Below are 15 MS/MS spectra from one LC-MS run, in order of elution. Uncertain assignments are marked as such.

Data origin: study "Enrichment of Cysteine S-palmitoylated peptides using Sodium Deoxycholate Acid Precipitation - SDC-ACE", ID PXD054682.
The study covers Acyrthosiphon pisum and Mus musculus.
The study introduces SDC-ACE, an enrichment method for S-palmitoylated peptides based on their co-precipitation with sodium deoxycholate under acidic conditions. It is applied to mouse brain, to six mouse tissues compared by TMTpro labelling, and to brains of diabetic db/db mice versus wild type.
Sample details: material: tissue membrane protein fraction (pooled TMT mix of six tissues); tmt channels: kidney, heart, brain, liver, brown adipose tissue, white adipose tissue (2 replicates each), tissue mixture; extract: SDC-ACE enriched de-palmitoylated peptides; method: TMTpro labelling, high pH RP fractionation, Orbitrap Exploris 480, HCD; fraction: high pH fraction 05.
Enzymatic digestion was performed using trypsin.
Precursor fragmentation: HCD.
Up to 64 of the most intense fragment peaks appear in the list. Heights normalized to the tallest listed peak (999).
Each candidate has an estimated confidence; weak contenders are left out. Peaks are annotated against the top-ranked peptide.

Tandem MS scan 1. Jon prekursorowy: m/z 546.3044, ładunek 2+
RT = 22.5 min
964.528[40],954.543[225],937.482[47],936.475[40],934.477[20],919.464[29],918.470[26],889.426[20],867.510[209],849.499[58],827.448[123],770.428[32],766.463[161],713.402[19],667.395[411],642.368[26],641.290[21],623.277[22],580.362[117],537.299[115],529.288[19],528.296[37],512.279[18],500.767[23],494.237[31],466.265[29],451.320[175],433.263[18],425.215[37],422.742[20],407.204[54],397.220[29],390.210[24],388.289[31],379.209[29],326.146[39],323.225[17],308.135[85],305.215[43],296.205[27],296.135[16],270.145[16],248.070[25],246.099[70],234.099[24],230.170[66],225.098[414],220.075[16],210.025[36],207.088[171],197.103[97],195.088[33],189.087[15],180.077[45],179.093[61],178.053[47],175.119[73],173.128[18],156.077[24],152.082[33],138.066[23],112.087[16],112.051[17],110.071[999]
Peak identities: 451.320 -> y1, 580.362 -> y2, 667.395 -> y3, 766.463 -> y4, 867.510 -> y5, 954.543 -> y6, 225.098 -> b2, 326.146 -> b3, 425.215 -> b4, 641.290 -> b6, 849.499 -> y5-H2O, 207.088 -> b2-H2O, 308.135 -> b3-H2O, 407.204 -> b4-H2O, 494.237 -> b5-H2O, 623.277 -> b6-H2O, 197.103 -> a2, 397.220 -> a4, 537.299 -> p-H2O++, 189.087 -> internal ST, 110.071 -> immonium H, 305.215 -> tag ion
Leading candidate: HSTVSEK[TMTpro], very strong
Modified residues: a TMTpro tag on K7

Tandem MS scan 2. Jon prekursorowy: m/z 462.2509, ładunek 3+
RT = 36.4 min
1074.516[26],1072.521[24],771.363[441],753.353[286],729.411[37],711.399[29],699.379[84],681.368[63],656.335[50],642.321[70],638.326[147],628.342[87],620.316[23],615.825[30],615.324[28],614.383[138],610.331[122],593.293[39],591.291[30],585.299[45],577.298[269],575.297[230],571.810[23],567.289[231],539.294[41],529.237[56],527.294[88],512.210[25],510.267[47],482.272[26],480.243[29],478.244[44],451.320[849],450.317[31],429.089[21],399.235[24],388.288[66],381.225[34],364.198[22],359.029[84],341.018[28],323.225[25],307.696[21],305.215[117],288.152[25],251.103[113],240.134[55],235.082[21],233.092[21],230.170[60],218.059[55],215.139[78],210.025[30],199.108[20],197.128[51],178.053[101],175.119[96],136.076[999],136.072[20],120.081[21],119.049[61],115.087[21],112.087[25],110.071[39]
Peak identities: 451.320 -> y1, 614.383 -> y2, 307.696 -> y2++, 729.411 -> y3, 571.810 -> y7++, 399.235 -> b3, 585.299 -> b5, 656.335 -> b6, 771.363 -> b7, 711.399 -> y3-H2O, 381.225 -> b3-H2O, 510.267 -> b4-H2O, 567.289 -> b5-H2O, 638.326 -> b6-H2O, 753.353 -> b7-H2O, 215.139 -> a2, 628.342 -> a6, 112.087 -> immonium R-NH3, 136.076 -> immonium Y, 305.215 -> tag ion
Leading candidate: EIREGADYK[TMTpro], very strong
Modified residues: a TMTpro tag on K9

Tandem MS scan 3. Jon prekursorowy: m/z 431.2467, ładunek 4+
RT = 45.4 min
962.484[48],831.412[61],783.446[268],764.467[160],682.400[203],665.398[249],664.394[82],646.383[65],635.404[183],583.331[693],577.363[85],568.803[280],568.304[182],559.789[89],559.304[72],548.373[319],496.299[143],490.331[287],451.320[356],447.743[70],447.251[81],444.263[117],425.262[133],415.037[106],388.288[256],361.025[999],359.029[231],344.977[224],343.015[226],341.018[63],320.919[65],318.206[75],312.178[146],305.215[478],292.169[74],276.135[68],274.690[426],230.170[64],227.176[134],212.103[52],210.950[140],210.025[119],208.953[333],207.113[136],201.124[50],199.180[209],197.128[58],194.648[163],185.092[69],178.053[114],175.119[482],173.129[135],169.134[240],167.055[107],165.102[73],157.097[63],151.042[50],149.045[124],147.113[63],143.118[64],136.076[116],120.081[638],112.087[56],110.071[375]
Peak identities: 175.119 -> y1, 312.178 -> y2, 425.262 -> y3, 496.299 -> y4, 583.331 -> y5, 292.169 -> y5++, 682.400 -> y6, 783.446 -> y7, 490.331 -> b2, 577.363 -> b3, 664.394 -> b4, 447.251 -> y8-H2O++, 447.743 -> y8-NH3++, 646.383 -> b4-H2O, 110.071 -> immonium H, 112.087 -> immonium R-NH3, 120.081 -> immonium F, 305.215 -> tag ion
Leading candidate: K[TMTpro]GSSFQTVSALHR, strong / [TMTpro]-KGSSFQTVSALHR, very weak
The peaks do not settle the modification site.
Modified residues: a TMTpro tag on K1

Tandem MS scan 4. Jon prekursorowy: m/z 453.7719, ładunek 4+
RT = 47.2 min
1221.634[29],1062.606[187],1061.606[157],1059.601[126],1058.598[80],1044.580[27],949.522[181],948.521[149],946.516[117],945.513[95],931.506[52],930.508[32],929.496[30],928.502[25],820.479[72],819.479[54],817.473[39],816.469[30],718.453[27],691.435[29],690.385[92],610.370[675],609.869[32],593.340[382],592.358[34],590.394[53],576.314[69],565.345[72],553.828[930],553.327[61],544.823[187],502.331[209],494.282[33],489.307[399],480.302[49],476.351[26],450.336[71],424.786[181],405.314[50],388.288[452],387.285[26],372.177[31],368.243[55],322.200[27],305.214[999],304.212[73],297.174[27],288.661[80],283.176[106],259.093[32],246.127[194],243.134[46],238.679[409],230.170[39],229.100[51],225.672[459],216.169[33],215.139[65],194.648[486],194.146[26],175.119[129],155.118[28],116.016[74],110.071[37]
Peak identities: 175.119 -> y1, 304.212 -> y2++, 368.243 -> y3++, 424.786 -> y4++, 489.307 -> y5++, 553.828 -> y6++, 610.370 -> y7++, 690.385 -> y8++, 593.340 -> b2, 297.174 -> b2++, 819.479 -> b8++, 590.394 -> y2-NH3, 718.453 -> y3-NH3, 480.302 -> y5-H2O++, 544.823 -> y6-H2O++, 576.314 -> b2-NH3, 288.661 -> b2-NH3++, 405.314 -> a1, 565.345 -> a2, 215.139 -> internal LE-CO, 243.134 -> internal LE, 259.093 -> internal EE, 372.177 -> internal LEE, 305.214 -> tag ion
Leading candidate: K[TMTpro]C[Carbamidomethyl]LEELQK[TMTpro]R, very strong
Modified residues: a TMTpro tag on K1, carbamidomethylation on C2 and a TMTpro tag on K8

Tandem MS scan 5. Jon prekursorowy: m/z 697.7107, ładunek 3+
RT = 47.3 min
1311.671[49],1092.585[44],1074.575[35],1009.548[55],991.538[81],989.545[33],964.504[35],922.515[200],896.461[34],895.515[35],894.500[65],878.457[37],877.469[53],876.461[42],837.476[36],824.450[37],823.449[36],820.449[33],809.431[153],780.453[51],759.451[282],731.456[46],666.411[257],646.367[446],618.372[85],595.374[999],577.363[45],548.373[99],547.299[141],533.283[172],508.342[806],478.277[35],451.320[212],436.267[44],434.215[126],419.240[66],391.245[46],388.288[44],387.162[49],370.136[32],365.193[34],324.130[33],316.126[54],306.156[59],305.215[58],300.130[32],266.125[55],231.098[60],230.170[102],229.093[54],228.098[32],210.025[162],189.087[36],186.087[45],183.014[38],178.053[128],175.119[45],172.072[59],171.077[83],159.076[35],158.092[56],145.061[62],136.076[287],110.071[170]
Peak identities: 451.320 -> y1, 508.342 -> y2, 595.374 -> y3, 666.411 -> y4, 780.453 -> y5, 837.476 -> y6, 894.500 -> y7, 419.240 -> b4, 547.299 -> b5, 646.367 -> b6, 759.451 -> b7, 922.515 -> b8, 1009.548 -> b9, 1311.671 -> b13, 577.363 -> y3-H2O, 820.449 -> y6-NH3, 877.469 -> y7-NH3, 964.504 -> y8-NH3, 533.283 -> y9-NH3++, 991.538 -> b9-H2O, 1092.585 -> b10-H2O, 391.245 -> a4, 618.372 -> a6, 731.456 -> a7, 145.061 -> internal SG, 158.092 -> internal NA-CO, 159.076 -> internal AS, 171.077 -> internal ST-H2O, 172.072 -> internal GN, 186.087 -> internal NA, 189.087 -> internal ST, 229.093 -> internal GGN, 266.125 -> internal HQ, 300.130 -> internal GGNA, 306.156 -> internal PAH, 316.126 -> internal SGGN, 365.193 -> internal HQV, 434.215 -> internal PAHQ, 478.277 -> internal HQVL, 110.071 -> immonium H, 136.076 -> immonium Y, 305.215 -> tag ion
Leading candidate: IPAHQVLYSTSGGNASGK[TMTpro], very strong
Modified residues: a TMTpro tag on K18

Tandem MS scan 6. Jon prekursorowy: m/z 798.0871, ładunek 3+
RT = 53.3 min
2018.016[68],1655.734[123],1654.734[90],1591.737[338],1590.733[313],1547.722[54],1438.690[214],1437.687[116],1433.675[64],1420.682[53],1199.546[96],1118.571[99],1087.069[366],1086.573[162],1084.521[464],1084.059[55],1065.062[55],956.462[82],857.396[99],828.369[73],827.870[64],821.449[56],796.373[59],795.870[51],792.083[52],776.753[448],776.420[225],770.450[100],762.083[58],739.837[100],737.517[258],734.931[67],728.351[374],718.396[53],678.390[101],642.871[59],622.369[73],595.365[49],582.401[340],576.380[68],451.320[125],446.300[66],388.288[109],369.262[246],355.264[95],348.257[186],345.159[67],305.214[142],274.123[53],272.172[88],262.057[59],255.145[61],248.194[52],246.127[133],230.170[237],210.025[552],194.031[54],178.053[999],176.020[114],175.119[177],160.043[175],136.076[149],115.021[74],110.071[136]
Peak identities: 175.119 -> y1, 272.172 -> y2, 728.351 -> y6, 857.396 -> y7, 956.462 -> y8, 1084.521 -> y10, 1199.546 -> y11, 1654.734 -> y16, 827.870 -> y16++, 737.517 -> b1, 369.262 -> b1++, 446.300 -> b3++, 718.396 -> b9++, 255.145 -> y2-NH3, 1590.733 -> y16-CH4SO, 795.870 -> y16-CH4SO++, 776.420 -> p-CH4SO+++, 792.083 -> p-NH3+++, 305.214 -> tag ion, 776.753 -> p-CH4SO+++ isotope, 796.373 -> y16-CH4SO++ isotope, 828.369 -> y16++ isotope, 1591.737 -> y16-CH4SO isotope, 1655.734 -> y16 isotope
Leading candidate: [TMTpro]-K[TMTpro]PGPGM[Oxidation]N[Deamidated]GAVEPC[Carbamidomethyl]AQPR selected as M+1, strong
Modified residues: a TMTpro tag on the N-terminus, a TMTpro tag on K1, oxidation on M6, deamidation on N7 and carbamidomethylation on C13

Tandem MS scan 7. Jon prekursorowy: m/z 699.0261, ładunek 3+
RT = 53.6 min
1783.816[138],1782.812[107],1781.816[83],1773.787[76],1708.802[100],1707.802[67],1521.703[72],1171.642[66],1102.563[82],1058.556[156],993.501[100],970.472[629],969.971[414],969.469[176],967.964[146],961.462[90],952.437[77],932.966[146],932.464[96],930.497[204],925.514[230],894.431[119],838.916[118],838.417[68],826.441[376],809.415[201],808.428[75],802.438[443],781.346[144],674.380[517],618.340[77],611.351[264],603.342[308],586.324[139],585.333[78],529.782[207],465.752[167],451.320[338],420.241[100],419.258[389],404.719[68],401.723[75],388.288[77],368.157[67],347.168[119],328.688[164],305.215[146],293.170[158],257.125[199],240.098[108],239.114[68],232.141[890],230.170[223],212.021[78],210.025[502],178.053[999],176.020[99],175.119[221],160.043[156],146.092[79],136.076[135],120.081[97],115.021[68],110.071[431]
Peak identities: 175.119 -> y1, 232.141 -> y2, 347.168 -> y3, 1102.563 -> y6, 838.417 -> y12++, 420.241 -> b1, 781.346 -> b5, 894.431 -> b6, 993.501 -> b7, 932.464 -> b11++, 136.076 -> immonium Y, 305.215 -> tag ion, 838.916 -> y12++ isotope, 932.966 -> b11++ isotope
Leading candidate: [TMTpro]-DGGSC[Carbamidomethyl]LVYC[Carbamidomethyl]K[TMTpro]N[Deamidated]GR, very strong
Modified residues: a TMTpro tag on the N-terminus, carbamidomethylation on C5, carbamidomethylation on C9, a TMTpro tag on K10 and deamidation on N11

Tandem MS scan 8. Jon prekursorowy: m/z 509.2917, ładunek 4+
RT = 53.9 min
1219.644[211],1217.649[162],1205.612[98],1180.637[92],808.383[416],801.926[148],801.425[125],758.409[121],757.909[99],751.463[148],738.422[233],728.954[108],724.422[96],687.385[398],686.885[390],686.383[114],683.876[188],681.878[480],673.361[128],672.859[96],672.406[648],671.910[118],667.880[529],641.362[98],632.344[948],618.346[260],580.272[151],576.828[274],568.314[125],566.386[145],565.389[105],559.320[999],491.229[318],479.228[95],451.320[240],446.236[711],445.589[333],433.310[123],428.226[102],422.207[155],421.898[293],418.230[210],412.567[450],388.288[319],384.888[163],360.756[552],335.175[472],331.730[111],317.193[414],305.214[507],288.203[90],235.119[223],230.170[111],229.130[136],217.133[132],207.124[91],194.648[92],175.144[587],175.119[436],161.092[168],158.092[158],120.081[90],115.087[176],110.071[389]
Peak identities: 175.119 -> y1, 317.193 -> y3, 446.236 -> y4, 559.320 -> y5, 672.406 -> y6, 672.859 -> y11++, 757.909 -> y13++, 801.425 -> y14++, 433.310 -> b1, 568.314 -> b7++, 632.344 -> b8++, 421.898 -> b8+++, 681.878 -> b9++, 738.422 -> b10++, 158.092 -> y1-NH3, 229.130 -> y2-NH3, 428.226 -> y4-H2O, 673.361 -> b9-NH3++, 305.214 -> tag ion, 758.409 -> y13++ isotope, 801.926 -> y14++ isotope
Leading candidate: [TMTpro]-KSGLERC[Carbamidomethyl]QVLLEAAR, moderate / K[TMTpro]SGLERC[Carbamidomethyl]QVLLEAAR, very weak
The peaks do not settle the modification site.

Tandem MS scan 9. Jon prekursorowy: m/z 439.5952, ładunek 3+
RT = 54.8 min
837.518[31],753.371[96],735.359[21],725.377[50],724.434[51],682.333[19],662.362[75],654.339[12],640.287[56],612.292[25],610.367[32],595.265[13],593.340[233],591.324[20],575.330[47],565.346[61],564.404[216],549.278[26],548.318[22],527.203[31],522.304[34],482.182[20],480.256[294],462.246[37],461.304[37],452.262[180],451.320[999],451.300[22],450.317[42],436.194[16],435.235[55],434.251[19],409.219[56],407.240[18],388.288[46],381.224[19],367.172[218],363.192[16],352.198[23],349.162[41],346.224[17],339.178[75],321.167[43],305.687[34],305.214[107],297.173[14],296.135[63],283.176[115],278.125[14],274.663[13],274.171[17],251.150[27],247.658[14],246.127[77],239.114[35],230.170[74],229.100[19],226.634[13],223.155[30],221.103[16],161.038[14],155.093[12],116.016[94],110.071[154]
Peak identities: 451.320 -> y1, 564.404 -> y2, 724.434 -> y3, 837.518 -> y4, 367.172 -> b4, 480.256 -> b5, 593.340 -> b6, 297.173 -> b6++, 753.371 -> b7, 349.162 -> b4-H2O, 462.246 -> b5-H2O, 575.330 -> b6-H2O, 735.359 -> b7-H2O, 339.178 -> a4, 452.262 -> a5, 565.346 -> a6, 725.377 -> a7, 221.103 -> internal TH-H2O, 223.155 -> internal HI-CO, 239.114 -> internal TH, 251.150 -> internal HI, 278.125 -> internal GTH-H2O, 296.135 -> internal GTH, 352.198 -> internal THI, 409.219 -> internal GTHI, 110.071 -> immonium H, 305.214 -> tag ion
Leading candidate: AGTHILC[Carbamidomethyl]IK[TMTpro], very strong
Modified residues: carbamidomethylation on C7 and a TMTpro tag on K9

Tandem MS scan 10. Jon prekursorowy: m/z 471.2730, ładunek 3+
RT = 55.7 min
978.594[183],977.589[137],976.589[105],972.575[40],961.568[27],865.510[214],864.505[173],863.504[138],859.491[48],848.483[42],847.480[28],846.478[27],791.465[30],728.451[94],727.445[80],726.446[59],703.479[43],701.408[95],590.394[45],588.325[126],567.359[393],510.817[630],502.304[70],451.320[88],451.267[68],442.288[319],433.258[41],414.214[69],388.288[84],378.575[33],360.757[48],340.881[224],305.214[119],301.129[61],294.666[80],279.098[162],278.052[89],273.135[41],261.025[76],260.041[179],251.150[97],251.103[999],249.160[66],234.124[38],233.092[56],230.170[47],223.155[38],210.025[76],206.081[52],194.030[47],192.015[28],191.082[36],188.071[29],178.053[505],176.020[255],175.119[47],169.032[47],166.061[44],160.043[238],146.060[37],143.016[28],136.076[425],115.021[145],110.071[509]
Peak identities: 451.320 -> y1, 360.757 -> y3++, 442.288 -> y4++, 510.817 -> y5++, 340.881 -> y5+++, 567.359 -> y6++, 378.575 -> y6+++, 279.098 -> b2, 590.394 -> y2-NH3, 703.479 -> y3-NH3, 502.304 -> y5-NH3++, 251.103 -> a2, 223.155 -> internal LH-CO, 251.150 -> internal LH, 273.135 -> internal HY-CO, 301.129 -> internal HY, 414.214 -> internal YLH, 433.258 -> internal YIR, 110.071 -> immonium H, 136.076 -> immonium Y, 305.214 -> tag ion
Leading candidate: DYLHYIRK[TMTpro], very strong
Modified residues: a TMTpro tag on K8

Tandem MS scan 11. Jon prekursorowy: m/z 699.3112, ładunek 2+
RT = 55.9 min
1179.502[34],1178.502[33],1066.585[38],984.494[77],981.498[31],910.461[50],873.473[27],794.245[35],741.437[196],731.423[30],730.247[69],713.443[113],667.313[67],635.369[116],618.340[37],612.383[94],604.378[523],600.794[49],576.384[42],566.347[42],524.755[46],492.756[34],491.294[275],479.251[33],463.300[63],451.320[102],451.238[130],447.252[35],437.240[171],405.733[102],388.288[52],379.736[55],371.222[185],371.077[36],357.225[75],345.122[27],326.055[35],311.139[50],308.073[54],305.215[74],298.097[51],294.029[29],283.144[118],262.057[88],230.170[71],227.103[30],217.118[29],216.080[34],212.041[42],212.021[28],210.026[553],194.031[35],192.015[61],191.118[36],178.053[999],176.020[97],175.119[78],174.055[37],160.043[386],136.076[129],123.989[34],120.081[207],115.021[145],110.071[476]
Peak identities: 794.245 -> y6, 491.294 -> b1, 604.378 -> b2, 741.437 -> b3, 451.238 -> b4++, 524.755 -> b5++, 730.247 -> y6-CH4SO, 463.300 -> a1, 576.384 -> a2, 713.443 -> a3, 667.313 -> p-CH4SO++, 110.071 -> immonium H, 305.215 -> tag ion
Leading candidate: [TMTpro]-WLHC[Carbamidomethyl]M[Oxidation]TDD, very strong
Modified residues: a TMTpro tag on the N-terminus, carbamidomethylation on C4 and oxidation on M5; Peptide ends: one end was not made by the enzyme

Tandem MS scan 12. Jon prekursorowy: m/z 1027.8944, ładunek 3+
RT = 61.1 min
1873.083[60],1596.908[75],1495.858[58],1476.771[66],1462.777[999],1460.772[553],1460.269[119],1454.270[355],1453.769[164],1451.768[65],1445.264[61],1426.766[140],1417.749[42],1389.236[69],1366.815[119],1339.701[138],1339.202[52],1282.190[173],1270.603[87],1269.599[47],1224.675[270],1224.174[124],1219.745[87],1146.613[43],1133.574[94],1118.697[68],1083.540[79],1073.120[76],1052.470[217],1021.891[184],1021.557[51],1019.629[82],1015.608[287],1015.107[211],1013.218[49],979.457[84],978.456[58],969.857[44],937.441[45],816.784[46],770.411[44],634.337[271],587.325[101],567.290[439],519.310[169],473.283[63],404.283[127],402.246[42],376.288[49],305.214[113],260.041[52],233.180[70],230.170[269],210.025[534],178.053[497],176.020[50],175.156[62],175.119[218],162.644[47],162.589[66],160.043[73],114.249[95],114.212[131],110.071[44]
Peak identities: 175.119 -> y1, 402.246 -> y3, 473.283 -> y4, 587.325 -> y5, 1019.629 -> y6, 1118.697 -> y7, 1219.745 -> y8, 1366.815 -> y9, 1495.858 -> y10, 1596.908 -> y11, 1015.107 -> y12++, 1224.174 -> y16++, 1339.202 -> y18++, 404.283 -> b1, 519.310 -> b2, 634.337 -> b3, 937.441 -> b6, 1052.470 -> b7, 1445.264 -> b18-NH3++, 376.288 -> a1, 1021.557 -> p-H2O+++, 1021.891 -> p-NH3+++, 305.214 -> tag ion, 1015.608 -> y12++ isotope, 1224.675 -> y16++ isotope, 1339.701 -> y18++ isotope
Leading candidate: [TMTpro]-VDDSSEDK[TMTpro]TEFTVK[TMTpro]NAQVR selected as M+1, very strong
Modified residues: a TMTpro tag on the N-terminus, a TMTpro tag on K8 and a TMTpro tag on K14

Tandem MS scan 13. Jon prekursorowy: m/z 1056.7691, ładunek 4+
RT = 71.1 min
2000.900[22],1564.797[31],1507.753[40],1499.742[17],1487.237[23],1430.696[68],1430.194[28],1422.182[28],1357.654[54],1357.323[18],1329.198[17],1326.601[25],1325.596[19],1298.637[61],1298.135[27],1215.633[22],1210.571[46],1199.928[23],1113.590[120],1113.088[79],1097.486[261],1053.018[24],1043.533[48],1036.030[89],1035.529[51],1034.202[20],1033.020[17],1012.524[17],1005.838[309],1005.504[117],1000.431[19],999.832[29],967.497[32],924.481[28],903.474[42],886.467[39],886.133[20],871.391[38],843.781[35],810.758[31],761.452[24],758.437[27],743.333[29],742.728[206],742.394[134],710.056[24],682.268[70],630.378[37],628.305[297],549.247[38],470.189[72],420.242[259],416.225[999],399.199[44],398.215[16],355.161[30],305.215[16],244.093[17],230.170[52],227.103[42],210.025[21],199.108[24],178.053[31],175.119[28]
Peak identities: 175.119 -> y1, 416.225 -> y4, 628.305 -> y6, 743.333 -> y7, 871.391 -> y8, 1000.431 -> y9, 1097.486 -> y10, 549.247 -> y10++, 1210.571 -> y11, 1325.596 -> y12, 420.242 -> b1, 630.378 -> b3, 758.437 -> b4, 761.452 -> b8++, 1113.088 -> b14++, 742.394 -> b14+++, 886.133 -> b18+++, 1507.753 -> b21++, 1005.504 -> b21+++, 398.215 -> y4-H2O, 399.199 -> y4-NH3, 199.108 -> internal PE-CO, 227.103 -> internal PE, 244.093 -> internal NE, 355.161 -> internal PEQ, 470.189 -> internal PEQD, 682.268 -> internal PEQDPD, 305.215 -> tag ion, 742.728 -> b14+++ isotope, 886.467 -> b18+++ isotope, 1005.838 -> b21+++ isotope, 1113.590 -> b14++ isotope, 1326.601 -> y12 isotope
Leading candidate: [TMTpro]-DPIQMSLK[TMTpro]GC[Carbamidomethyl]RTNN[Deamidated]GFVQNEDIPEQDPDPGSR, moderate / [TMTpro]-DPIQMSLK[TMTpro]GC[Carbamidomethyl]RTN[Deamidated]NGFVQNEDIPEQDPDPGSR, very weak
The peaks do not settle the modification site.

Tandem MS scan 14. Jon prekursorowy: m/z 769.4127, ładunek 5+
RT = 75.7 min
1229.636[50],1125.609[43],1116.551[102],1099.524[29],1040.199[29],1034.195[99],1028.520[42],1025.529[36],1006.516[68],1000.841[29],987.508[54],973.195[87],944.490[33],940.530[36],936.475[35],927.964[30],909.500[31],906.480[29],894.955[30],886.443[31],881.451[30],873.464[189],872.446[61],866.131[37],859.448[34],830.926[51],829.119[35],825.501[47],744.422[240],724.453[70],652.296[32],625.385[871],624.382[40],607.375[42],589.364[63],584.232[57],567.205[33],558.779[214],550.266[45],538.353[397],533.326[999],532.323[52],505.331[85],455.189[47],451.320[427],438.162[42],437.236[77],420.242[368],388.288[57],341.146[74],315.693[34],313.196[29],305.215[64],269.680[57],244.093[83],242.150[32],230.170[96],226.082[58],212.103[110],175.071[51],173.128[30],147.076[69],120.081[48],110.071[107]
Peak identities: 451.320 -> y1, 538.353 -> y2, 269.680 -> y2++, 625.385 -> y3, 313.196 -> y3++, 724.453 -> y4, 825.501 -> y5, 940.530 -> y6, 1125.609 -> y8, 829.119 -> y16+++, 909.500 -> y18+++, 420.242 -> b1, 533.326 -> b2, 744.422 -> b4, 873.464 -> b5, 987.508 -> b6, 1116.551 -> b7, 1229.636 -> b8, 906.480 -> b17+++, 944.490 -> b18+++, 1006.516 -> b20+++, 1040.199 -> b21+++, 607.375 -> y3-H2O, 1099.524 -> b7-NH3, 505.331 -> a2, 147.076 -> internal SS-CO, 175.071 -> internal SS, 212.103 -> internal PN, 226.082 -> internal NE-H2O, 242.150 -> internal LQ, 244.093 -> internal NE, 341.146 -> internal PNE, 455.189 -> internal PNEN, 584.232 -> internal PNENE, 859.448 -> internal K[TMTpro]EC[Carbamidomethyl]H, 110.071 -> immonium H, 120.081 -> immonium F, 305.215 -> tag ion
Leading candidate: [TMTpro]-DIPNENELQFQIK[TMTpro]EC[Carbamidomethyl]HLNADTVSSK[TMTpro] selected as M+1, very strong
Modified residues: a TMTpro tag on the N-terminus, a TMTpro tag on K13, carbamidomethylation on C15 and a TMTpro tag on K25

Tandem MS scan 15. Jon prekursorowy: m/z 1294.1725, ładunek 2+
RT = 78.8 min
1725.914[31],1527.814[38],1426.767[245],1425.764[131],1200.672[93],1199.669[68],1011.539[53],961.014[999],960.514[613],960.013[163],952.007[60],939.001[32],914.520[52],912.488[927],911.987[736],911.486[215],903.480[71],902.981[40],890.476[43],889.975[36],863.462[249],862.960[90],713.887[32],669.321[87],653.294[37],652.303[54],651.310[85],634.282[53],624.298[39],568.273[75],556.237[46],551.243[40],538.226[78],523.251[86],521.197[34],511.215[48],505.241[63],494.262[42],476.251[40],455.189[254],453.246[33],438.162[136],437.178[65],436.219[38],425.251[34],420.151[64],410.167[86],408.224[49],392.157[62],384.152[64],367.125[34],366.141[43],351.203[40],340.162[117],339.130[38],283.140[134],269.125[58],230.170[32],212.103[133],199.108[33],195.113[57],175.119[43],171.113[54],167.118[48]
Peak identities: 175.119 -> y1, 914.520 -> y4, 1199.669 -> y6, 1425.764 -> y8, 862.960 -> y11++, 911.486 -> y12++, 960.013 -> y13++, 384.152 -> b4, 455.189 -> b5, 568.273 -> b6, 669.321 -> b7, 902.981 -> y12-NH3++, 366.141 -> b4-H2O, 367.125 -> b4-NH3, 437.178 -> b5-H2O, 438.162 -> b5-NH3, 551.243 -> b6-NH3, 651.310 -> b7-H2O, 269.125 -> internal GPN, 283.140 -> internal PNA, 340.162 -> internal GPNA, 494.262 -> internal PPPTT, 903.480 -> y12-NH3++ isotope, 1200.672 -> y6 isotope
Leading candidate: DGPNALTPPPTTPEWVK[TMTpro]FC[Carbamidomethyl]R, very strong
Modified residues: a TMTpro tag on K17 and carbamidomethylation on C19